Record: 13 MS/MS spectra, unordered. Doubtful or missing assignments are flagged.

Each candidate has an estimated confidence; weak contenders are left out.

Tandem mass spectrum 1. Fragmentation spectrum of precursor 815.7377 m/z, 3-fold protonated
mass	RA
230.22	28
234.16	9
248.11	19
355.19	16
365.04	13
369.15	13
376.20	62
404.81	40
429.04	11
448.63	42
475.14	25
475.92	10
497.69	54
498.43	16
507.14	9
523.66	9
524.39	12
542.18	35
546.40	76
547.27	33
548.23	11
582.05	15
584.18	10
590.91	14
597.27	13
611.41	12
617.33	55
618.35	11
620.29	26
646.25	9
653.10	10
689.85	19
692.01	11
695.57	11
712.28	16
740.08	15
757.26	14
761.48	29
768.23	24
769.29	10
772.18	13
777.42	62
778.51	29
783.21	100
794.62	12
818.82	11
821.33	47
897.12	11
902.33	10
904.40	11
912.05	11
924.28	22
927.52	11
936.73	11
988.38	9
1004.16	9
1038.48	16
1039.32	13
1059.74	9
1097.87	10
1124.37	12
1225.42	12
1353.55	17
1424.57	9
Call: (tmt)-RSS(ph)PAADVQGENFC(cam)AAVK(tmt) (75%); or (tmt)-RS(ph)SPAADVQGENFC(cam)AAVK(tmt) (25%)
The doubt is over which residue is modified.
Peak annotations (top candidate): parent-H3PO4+++ 783.21 | y3 546.40 | y1 376.20 | y5 777.42 | y4 617.33 | b7++ 497.69 | b7-H3PO4++ 448.63 | b5++ 404.81 | b3-H3PO4 542.18 | y3 iso1 547.27 | y5 iso1 778.51 | b12++ 761.48 | y2 475.14 | b12-H3PO4++ 712.28 | y7 1038.48 | b8-H3PO4++ 498.43 | b10-H3PO4++ 590.91 | b4++ 369.15 | y7 iso1 1039.32 | b9++ 611.41 | y4 iso1 618.35

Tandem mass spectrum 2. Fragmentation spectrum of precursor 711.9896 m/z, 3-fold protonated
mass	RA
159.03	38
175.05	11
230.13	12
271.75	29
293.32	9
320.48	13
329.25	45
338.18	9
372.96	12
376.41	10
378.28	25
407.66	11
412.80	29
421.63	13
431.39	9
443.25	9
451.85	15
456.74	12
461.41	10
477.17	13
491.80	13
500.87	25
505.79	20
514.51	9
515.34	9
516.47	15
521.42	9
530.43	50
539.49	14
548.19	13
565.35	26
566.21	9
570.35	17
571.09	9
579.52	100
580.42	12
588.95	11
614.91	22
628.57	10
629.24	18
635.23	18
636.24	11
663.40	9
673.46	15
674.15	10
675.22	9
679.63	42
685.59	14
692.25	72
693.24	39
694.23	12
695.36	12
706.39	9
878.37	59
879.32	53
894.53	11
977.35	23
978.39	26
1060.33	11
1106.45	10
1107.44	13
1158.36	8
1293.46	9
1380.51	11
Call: (tmt)-RSS(ph)DSWEVWGSASTNR (75%); or (tmt)-RS(ph)SDSWEVWGSASTNR (25%)
The doubt is over which residue is modified.
Peak annotations (top candidate): b7++ or b8-H3PO4++ 579.52 | y7 692.25 | y8 878.37 | b7-H3PO4++ 530.43 | b4-H3PO4++ 329.25 | parent-H3PO4+++ 679.63 | y7 iso1 693.24 | immonium W 159.03 | b3-H3PO4++ 271.75 | b4++ 378.28 | y9 977.35 | y6 635.23 | b8++ 629.24 | y5 548.19 | b5++ 421.63 | y4 477.17 | y1 175.05 | y10 1106.45

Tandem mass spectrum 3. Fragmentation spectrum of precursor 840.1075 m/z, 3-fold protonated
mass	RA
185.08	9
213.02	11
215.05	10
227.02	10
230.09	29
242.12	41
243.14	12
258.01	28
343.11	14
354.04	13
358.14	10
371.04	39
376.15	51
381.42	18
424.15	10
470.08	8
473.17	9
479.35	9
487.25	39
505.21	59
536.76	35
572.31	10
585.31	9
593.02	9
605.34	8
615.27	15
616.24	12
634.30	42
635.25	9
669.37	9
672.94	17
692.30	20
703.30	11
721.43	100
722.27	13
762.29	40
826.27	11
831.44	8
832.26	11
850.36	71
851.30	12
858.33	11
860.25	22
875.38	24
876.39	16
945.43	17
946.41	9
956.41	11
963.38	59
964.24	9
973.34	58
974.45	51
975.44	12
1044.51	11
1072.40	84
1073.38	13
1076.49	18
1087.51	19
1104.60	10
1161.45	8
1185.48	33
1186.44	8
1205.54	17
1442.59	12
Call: (tmt)-QS(ph)TSFLVLQEILESEEK(tmt) (50%); or (tmt)-QST(ph)SFLVLQEILESEEK(tmt) (30%); or (tmt)-QSTS(ph)FLVLQEILESEEK(tmt) (20%)
The doubt is over which residue is modified.
Peak annotations (top candidate): y4 721.43 | b7 1072.40 | y5 850.36 | y2 505.21 | y6 963.38 | b6 973.34 | y1 376.15 | y3 634.30 | b5-H3PO4 762.29 | b6++ or y2-H2O 487.25 | b7++ 536.76 | b8 1185.48 | b6-H3PO4 875.38 | b5 860.25 | b8-H3PO4 1087.51 | y7 1076.49 | b10-H3PO4++ 672.94 | y6-H2O 945.43 | y8 1205.54 | b6-H3PO4 iso1 876.39 | b4-H3PO4 615.27 | y4 iso1 722.27 | b7 iso1 1073.38 | y5 iso1 851.30 | b10 1442.59 | a5 or y5-H2O 832.26 | y4-H2O 703.30 | b6-NH3 956.41 | b1 358.14 | y6 iso1 964.24 | y3 iso1 635.25 | b8 iso1 1186.44

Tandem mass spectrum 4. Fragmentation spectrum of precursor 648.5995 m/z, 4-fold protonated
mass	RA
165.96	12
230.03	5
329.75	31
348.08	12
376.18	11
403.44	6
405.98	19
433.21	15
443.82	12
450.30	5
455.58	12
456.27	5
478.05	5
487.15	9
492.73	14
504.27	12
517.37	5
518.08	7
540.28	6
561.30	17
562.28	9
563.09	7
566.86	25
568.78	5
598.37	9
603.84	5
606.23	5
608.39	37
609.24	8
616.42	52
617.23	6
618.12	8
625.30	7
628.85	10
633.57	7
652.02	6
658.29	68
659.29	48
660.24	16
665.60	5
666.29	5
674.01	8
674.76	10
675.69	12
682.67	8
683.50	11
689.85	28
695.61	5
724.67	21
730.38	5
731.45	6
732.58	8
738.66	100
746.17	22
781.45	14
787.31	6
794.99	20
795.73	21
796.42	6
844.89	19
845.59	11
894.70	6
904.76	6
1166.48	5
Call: (tmt)-RHTLS(ph)EVTNQLVVM(ox)PGAGK(tmt) (80%); or (tmt)-RHT(ph)LSEVTNQLVVM(ox)PGAGK(tmt) (20%)
The doubt is over which residue is modified.
Peak annotations (top candidate): b10++ 738.66 | y5 658.29 | y5++ 329.75 | b10-H3PO4++ 689.85 | b7++ 566.86 | b11-H3PO4++ 746.17 | b12-H3PO4++ 795.73 | b11++ 794.99 | y4 561.30 | y2 433.21 | b10+++ 492.73 | y3 504.27 | y1 376.18 | b9++ 674.76 | y4 iso1 562.28 | b7-H3PO4++ 518.08 | b9-H3PO4++ 625.30 | y6-H2O 787.31 | b6++ 517.37 | b3-H2O 606.23

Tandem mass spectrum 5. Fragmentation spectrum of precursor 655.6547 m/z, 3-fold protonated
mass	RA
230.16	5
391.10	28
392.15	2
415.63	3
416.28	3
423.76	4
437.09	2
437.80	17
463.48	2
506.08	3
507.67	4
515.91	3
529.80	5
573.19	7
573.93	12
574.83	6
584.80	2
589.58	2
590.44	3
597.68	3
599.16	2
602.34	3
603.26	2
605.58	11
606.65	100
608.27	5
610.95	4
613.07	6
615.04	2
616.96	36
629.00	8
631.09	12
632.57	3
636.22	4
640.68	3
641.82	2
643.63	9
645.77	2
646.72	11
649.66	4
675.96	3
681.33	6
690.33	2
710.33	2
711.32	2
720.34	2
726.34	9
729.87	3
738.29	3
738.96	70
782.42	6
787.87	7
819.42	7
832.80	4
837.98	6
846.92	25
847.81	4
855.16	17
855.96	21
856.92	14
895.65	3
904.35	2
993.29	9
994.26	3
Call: (tmt)-WTK(tmt)PSSFS(ph)DSER (95%)
Peak annotations: b9-H3PO4++ 738.96 | y3 391.10 | b11-H3PO4++ 846.92 | b3++ 437.80 | b7++ 646.72 | y9-H3PO4 993.29 | y11-H3PO4++ 726.34 | b9++ 787.87 | b8-H3PO4++ 681.33 | b10-H3PO4++ 782.42 | y10-H3PO4++ 675.96 | b1 416.28 | y4 506.08 | y3 iso1 392.15

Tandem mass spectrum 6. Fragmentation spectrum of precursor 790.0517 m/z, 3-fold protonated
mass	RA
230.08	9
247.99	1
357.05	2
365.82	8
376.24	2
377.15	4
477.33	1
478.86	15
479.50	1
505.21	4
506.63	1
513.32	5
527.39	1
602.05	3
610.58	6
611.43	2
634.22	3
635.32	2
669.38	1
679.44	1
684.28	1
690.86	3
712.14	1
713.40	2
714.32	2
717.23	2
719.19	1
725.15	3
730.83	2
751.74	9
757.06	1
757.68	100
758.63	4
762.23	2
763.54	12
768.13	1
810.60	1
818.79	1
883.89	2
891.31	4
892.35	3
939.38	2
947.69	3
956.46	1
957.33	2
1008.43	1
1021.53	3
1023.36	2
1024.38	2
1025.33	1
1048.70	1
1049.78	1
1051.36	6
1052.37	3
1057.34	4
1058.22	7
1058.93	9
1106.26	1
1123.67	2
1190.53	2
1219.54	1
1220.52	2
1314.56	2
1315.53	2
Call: (tmt)-FQEQEC(cam)PPS(ph)PEPTRK(tmt) (99%)
Peak annotations: parent-H3PO4+++ 757.68 | y6++ 478.86 | y4++ 365.82 | b6 1051.36 | y7-H3PO4++ 513.32 | b2 505.21 | b5 891.31 | b1 377.15 | b3 634.22 | b5 iso1 892.35 | b6 iso1 1052.37 | y13-H3PO4++ 883.89 | a6 1023.36 | y6-NH3 939.38 | b9-H3PO4 1314.56 | b4 762.23 | b9-H3PO4 iso1 1315.53 | b3 iso1 635.32 | y8 1220.52

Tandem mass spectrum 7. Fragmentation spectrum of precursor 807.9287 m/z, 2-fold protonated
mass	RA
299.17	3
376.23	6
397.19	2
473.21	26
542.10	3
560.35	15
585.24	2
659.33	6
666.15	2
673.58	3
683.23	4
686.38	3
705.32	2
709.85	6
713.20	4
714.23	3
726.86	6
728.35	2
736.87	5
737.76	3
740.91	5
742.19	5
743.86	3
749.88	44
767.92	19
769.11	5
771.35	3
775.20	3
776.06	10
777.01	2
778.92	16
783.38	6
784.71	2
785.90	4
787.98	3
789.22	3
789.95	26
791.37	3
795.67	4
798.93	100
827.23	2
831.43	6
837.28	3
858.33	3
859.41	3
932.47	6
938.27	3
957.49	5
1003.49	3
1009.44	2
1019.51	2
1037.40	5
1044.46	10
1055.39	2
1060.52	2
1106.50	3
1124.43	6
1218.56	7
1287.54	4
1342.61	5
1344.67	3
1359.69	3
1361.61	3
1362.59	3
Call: (tmt)-S(ph)GTGATATVSPK(tmt) (98%)
Peak annotations: parent-H2O++ 798.93 | y2 473.21 | y3 560.35 | b10-H3PO4 1044.46 | y11 1218.56 | y6 831.43 | y1 376.23 | y7 932.47 | y4 659.33 | b10-H2O 1124.43 | b9-H2O 1037.40 | b9-H3PO4 957.49 | b5 683.23 | b8-H2O 938.27 | b6-H3PO4 686.38 | b7-H2O 837.28 | b8-H3PO4 858.33 | y8 1003.49 | y9 1060.52 | b9 1055.39 | b1 397.19 | b5-H3PO4 585.24

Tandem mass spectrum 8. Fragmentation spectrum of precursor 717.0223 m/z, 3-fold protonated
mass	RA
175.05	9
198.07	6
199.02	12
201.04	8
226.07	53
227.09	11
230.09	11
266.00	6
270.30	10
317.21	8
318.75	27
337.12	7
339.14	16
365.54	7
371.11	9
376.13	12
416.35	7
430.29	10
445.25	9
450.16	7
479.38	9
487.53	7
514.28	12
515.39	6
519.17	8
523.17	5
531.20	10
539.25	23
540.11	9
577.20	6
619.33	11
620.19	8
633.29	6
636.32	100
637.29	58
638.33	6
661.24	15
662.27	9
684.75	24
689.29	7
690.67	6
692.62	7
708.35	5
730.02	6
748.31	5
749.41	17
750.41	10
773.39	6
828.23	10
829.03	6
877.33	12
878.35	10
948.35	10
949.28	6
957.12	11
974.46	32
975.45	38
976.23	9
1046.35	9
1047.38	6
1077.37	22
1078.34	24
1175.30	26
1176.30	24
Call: (tmt)-SQS(ph)FSEAEPQLPPAPVR (75%); or (tmt)-SQSFS(ph)EAEPQLPPAPVR (20%)
The doubt is over which residue is modified.
Peak annotations (top candidate): y6 636.32 | b6 975.45 | y9 974.46 | y6++ 318.75 | b8 1175.30 | b8 iso1 1176.30 | y5 539.25 | b8-H3PO4 1077.37 | y7 749.41 | b4-H3PO4 661.24 | b6-H3PO4 877.33 | b3-H3PO4 514.28 | y6-NH3 619.33 | y5++ 270.30 | b7-H3PO4 948.35 | y7 iso1 750.41 | b5-H2O 828.23 | b2 445.25 | y1 175.05 | y3 371.11 | y5 iso1 540.11 | b7 1046.35 | b1 317.21 | b7-H3PO4 iso1 949.28 | b7 iso1 1047.38 | b3-H3PO4 iso1 515.39 | b11-H3PO4++ 708.35

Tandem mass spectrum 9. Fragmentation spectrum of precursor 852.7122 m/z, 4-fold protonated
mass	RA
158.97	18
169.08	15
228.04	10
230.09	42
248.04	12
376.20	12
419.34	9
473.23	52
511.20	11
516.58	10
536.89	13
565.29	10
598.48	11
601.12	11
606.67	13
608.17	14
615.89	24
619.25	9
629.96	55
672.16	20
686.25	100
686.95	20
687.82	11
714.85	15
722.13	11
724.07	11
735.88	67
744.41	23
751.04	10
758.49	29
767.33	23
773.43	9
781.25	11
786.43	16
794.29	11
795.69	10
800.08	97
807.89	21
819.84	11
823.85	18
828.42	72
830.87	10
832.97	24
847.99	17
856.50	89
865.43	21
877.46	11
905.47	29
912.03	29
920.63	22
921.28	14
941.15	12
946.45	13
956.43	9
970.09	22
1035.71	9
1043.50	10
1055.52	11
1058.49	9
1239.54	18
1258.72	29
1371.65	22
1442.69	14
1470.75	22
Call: (tmt)-LIRPEYAWIVQPVSGAVYDRPGAS(ph)PK(tmt) (99%)
Peak annotations: b9++ or y11-H3PO4++ 686.25 | b11++ 800.08 | y15-H3PO4++ or y14++ 856.50 | parent-H3PO4++++ 828.42 | b10++ 735.88 | b8++ 629.96 | y2 473.23 | y13-H3PO4++ 758.49 | y15++ 905.47 | b8 1258.72 | y6-H3PO4 767.33 | b9 or y11-H3PO4 1371.65 | b10 1470.75 | y16-H3PO4++ 920.63 | y6 865.43 | y14-H3PO4++ or y13++ 807.89 | immonium W 158.97 | y12-H3PO4++ 714.85 | b7++ 536.89 | y1 376.20 | b7-NH3 or b17++ 1055.52 | y7++ 511.20

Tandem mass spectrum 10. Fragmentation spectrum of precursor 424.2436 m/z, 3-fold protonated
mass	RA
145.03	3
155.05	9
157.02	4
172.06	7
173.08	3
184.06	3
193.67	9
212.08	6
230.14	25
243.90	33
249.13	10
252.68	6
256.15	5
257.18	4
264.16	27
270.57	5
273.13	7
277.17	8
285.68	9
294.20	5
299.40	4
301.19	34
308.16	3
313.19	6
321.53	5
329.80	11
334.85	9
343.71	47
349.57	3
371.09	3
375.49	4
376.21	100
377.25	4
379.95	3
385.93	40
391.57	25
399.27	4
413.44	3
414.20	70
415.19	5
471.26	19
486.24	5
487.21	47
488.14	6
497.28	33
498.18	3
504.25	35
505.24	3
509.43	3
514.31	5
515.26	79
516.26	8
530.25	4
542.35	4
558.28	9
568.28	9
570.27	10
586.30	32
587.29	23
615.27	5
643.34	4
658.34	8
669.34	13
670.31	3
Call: (tmt)-LATAT(ph)GAK(tmt) (99%)
Peak annotations: y1 376.21 | b3 515.26 | b2 414.20 | a3 or y3-NH3 487.21 | y3 504.25 | b3-H2O 497.28 | b4 586.30 | parent-H3PO4+++ 391.57 | b5-H3PO4 669.34 | y5-H3PO4++ 329.80 | b4-H2O 568.28 | b3 iso1 516.26 | y5-H3PO4 658.34 | b2 iso1 415.19 | y3-H2O 486.24 | b7-H3PO4++ 399.27 | y1 iso1 377.25 | b3-H2O iso1 498.18 | y3 iso1 505.24 | b5-H3PO4 iso1 670.31

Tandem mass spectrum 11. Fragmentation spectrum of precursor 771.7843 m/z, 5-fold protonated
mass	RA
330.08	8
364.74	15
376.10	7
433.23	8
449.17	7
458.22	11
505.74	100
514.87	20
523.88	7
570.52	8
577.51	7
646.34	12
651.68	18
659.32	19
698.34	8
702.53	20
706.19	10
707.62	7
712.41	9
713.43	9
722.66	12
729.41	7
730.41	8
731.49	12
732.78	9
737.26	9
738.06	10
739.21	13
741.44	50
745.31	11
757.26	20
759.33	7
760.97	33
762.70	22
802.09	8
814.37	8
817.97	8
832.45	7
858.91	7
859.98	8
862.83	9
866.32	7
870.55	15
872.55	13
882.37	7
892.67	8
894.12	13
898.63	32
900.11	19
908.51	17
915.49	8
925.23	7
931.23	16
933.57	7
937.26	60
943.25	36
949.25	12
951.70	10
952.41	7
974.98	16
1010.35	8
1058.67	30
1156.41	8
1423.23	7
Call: (tmt)-TVTDVSTIDGNAAELVSGRPVSDTTEPSS(ph)PEGK(tmt) (90%); or (tmt)-TVTDVSTIDGNAAELVSGRPVSDTTEPS(ph)SPEGK(tmt) (5%)
The doubt is over which residue is modified.
Peak annotations (top candidate): y7++ 505.74 | y25+++ 937.26 | b17-H2O++ 943.25 | y24+++ 898.63 | b19++ 1058.67 | b12++ 702.53 | y4 659.32 | y16+++ 651.68 | b16++ 908.51 | y26+++ 974.98 | y14++ 870.55 | b4 646.34 | b5 745.31 | b13++ 738.06 | b7-H2O 915.49 | y2 433.23 | b6-H2O 814.37 | y7 1010.35 | y8++ 570.52 | b6 832.45 | y1 376.10 | b7 933.57 | b8++ 523.88 | b26++ 1423.23 | y24-H3PO4+++ 866.32

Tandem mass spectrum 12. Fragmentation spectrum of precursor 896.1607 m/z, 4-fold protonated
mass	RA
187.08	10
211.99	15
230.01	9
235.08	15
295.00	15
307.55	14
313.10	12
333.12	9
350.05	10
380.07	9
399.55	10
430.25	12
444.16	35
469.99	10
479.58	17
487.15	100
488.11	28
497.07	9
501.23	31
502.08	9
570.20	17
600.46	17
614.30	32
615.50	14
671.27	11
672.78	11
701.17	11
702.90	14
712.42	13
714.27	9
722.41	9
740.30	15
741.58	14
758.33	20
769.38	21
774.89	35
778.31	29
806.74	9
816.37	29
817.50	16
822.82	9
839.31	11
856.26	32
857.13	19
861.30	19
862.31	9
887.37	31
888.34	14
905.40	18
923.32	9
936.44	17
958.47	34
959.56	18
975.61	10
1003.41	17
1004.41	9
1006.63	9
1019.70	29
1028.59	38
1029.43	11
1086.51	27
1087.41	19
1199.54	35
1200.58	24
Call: (tmt)-TVAISDAAQLPHDYC(cam)TT(ph)PGGTLFSTT(ph)PGGTR (70%); or (tmt)-TVAISDAAQLPHDYC(cam)T(ph)TPGGTLFSTT(ph)PGGTR (15%); or (tmt)-TVAISDAAQLPHDYC(cam)TT(ph)PGGTLFST(ph)TPGGTR (5%)
The doubt is over which residue is modified.
Peak annotations (top candidate): y5 487.15 | b17-H3PO4++ 1028.59 | b10 or y22-H3PO4++ 1199.54 | b13++ 774.89 | b7++ 444.16 | b8 958.47 | b4 614.30 | y8 856.26 | b3 501.23 | b7 887.37 | b6 816.37 | y5 iso1 488.11 | b9 1086.51 | y7 769.38 | y8-H3PO4 758.33 | b9 iso1 1087.41 | y8 iso1 857.13 | y9-H3PO4 905.40 | b8 iso1 959.56 | y6-H3PO4 570.20 | b15++ 936.44 | y9 1003.41 | b6 iso1 817.50 | b7 iso1 888.34 | b2 430.25 | y7-H3PO4 671.27 | y16-H3PO4++ 806.74 | y9 iso1 1004.41 | y3 333.12 | b3 iso1 502.08

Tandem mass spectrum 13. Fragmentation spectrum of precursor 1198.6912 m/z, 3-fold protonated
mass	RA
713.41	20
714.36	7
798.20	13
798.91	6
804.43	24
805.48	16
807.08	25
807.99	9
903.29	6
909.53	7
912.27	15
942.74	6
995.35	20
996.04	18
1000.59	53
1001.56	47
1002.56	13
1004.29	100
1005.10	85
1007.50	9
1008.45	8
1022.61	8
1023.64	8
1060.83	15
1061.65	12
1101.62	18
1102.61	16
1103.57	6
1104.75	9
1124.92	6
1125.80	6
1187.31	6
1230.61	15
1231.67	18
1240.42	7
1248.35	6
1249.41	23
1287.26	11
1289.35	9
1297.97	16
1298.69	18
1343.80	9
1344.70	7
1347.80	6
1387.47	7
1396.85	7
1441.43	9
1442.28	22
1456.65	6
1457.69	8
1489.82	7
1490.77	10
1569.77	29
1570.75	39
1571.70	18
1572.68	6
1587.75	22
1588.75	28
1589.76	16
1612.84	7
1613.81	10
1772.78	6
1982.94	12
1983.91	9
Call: unknown

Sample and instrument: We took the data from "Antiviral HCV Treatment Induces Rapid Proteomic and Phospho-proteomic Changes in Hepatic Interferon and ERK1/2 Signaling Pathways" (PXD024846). Species: Homo sapiens. Acquisition was done on Orbitrap Fusion. Fragments were measured at unit resolution, so match them within 0.5 m/z.